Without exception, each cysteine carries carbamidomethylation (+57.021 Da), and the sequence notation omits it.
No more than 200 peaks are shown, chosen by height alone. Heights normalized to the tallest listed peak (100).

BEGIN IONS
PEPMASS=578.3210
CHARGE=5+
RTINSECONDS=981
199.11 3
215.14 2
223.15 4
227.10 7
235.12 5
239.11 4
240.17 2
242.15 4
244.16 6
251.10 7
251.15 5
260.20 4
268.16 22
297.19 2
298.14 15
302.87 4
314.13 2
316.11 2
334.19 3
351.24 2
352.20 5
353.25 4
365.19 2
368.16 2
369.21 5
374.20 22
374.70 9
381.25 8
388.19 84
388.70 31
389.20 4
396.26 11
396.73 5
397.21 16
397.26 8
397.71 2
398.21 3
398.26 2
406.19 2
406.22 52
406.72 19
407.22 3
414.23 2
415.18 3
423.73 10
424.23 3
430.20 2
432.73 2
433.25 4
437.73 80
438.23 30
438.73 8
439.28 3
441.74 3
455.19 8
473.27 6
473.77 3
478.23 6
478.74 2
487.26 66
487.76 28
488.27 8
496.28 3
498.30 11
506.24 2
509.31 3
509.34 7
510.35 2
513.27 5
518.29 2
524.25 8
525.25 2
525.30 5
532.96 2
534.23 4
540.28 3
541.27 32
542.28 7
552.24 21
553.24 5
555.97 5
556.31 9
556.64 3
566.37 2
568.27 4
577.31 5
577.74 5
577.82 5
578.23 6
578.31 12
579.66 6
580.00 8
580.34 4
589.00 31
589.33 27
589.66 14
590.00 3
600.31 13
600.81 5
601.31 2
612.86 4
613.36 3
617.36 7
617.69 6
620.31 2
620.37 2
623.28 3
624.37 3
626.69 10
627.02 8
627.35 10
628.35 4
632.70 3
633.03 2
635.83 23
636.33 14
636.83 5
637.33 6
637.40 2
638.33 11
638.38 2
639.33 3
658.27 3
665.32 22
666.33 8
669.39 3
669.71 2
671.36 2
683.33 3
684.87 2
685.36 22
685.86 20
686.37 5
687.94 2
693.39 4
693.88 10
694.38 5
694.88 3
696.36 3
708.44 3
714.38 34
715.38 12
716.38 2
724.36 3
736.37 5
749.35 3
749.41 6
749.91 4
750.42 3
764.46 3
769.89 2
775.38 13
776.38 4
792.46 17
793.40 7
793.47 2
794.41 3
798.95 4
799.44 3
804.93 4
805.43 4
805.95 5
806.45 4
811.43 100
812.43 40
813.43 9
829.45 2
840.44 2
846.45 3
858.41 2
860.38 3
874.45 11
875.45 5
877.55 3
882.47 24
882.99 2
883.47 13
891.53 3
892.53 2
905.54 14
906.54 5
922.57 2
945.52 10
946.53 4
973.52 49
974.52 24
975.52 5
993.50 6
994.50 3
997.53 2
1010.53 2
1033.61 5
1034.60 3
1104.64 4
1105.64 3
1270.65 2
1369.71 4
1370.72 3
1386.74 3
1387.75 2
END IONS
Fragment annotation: 260.20 [y2], 397.26 [y3], 498.30 [y4], 627.35 [y5], 714.38 [y6], 811.43 [y7], 406.22 [y7^2], 882.47 [y8], 441.74 [y8^2], 1010.53 [y9], 541.27 [b5], 638.33 [b6], 775.38 [b7], 388.19 [b7^2], 874.45 [b8], 437.73 [b8^2], 973.52 [b9], 487.26 [b9^2], 600.31 [b11^2], 1270.65 [b12], 635.83 [b12^2], 1369.71 [b13], 685.36 [b13^2], 749.41 [b14^2], 555.97 [b16^3], 882.99 [b17^2], 589.00 [b17^3], 626.69 [b18^3], 696.36 [y6-18], 397.21 [y7-18^2], 432.73 [y8-18^2], 993.50 [y9-17], 524.25 [b5-17], 620.31 [b6-18], 513.27 [a5], 846.45 [a8], 945.52 [a9], 199.11 [internal EP-28], 223.15 [internal HI-28], 227.10 [internal EP], 235.12 [internal PH], 239.11 [internal TH], 242.15 [internal IQ], 251.15 [internal HI], 268.16 [internal PAV], 297.19 [internal KPA], 298.14 [internal PQ[+0.9840]A], 314.13 [internal SEP], 334.19 [internal PHV], 352.20 [internal THI], 368.16 [internal ETH], 381.25 [internal PAVI], 396.26 [internal AVKP], 415.18 [internal PSET], 433.25 [internal PHVV], 455.19 [internal SETH], 509.31 [internal PAVIQ], 525.30 [internal PQ[+0.9840]AVK], 552.24 [internal PSETH], 665.32 [internal PSETHI], 388.70 [b7^2+i], 389.20 [b7^2+2i], 397.71 [y7-18^2+i], 398.26 [y3+i], 406.72 [y7^2+i], 407.22 [y7^2+2i], 438.23 [b8^2+i], 438.73 [b8^2+2i], 487.76 [b9^2+i], 488.27 [b9^2+2i], 525.25 [b5-17+i], 542.28 [b5+i], 553.24 [internal PSETH+i], 556.31 [b16^3+i], 556.64 [b16^3+2i], 589.33 [b17^3+i], 589.66 [b17^3+2i], 590.00 [b17^3+3i], 600.81 [b11^2+i], 601.31 [b11^2+2i], 627.02 [b18^3+i], 628.35 [y5+i], 636.33 [b12^2+i], 636.83 [b12^2+2i], 637.33 [b12^2+3i], 639.33 [b6+i], 666.33 [internal PSETHI+i], 685.86 [b13^2+i], 686.37 [b13^2+2i], 715.38 [y6+i], 716.38 [y6+2i], 749.91 [b14^2+i], 750.42 [b14^2+2i], 776.38 [b7+i], 812.43 [y7+i], 813.43 [y7+2i], 875.45 [b8+i], 883.47 [y8+i], 946.53 [a9+i], 974.52 [b9+i], 975.52 [b9+2i], 994.50 [y9-17+i], 1370.72 [b13+i]
Top candidate: RPASEPHVVPQ[+0.9840]AVKPAVIQAPSETHIK (good, 95%)
Mods: deamidation on Q11
Molecular formula: C129H211N37O38
Precursor error: -1.0 ppm
Matched intensity: 77%
Bond coverage: 19 of 26
From protein: Titin (Ttn, A2ASS6)
Protein positions: 753-779
Species: Mus musculus
Precursor neutral mass: 2886.569 Da
Residues whose order the peaks leave open: R1-E5, P10-Q11, P15-A16, I26-K27

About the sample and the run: Species: Mus musculus. Sample conditions: genotype: wild type; treatment: anti-MCCA antibody pull-down. Protease for the digest: trypsin. Instrument: Q Exactive, HCD.